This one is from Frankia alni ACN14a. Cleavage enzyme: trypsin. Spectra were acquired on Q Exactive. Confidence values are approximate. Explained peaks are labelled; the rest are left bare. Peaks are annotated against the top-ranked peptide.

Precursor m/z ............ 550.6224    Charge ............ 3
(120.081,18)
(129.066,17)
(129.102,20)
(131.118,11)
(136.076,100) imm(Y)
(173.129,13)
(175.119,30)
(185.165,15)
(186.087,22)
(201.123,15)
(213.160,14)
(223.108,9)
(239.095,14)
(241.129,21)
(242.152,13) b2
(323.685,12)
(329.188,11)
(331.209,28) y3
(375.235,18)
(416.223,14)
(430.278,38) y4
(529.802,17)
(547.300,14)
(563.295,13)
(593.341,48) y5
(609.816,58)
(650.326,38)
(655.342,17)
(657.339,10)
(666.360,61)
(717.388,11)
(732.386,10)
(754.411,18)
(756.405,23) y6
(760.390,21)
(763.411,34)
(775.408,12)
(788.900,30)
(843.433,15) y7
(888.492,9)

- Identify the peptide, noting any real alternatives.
  1. LQSIYTTSYYVGRV (confidence 0.99)

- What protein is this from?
  Peptidase (FRAAL0640, Q0RSY9), residues 306 to 319.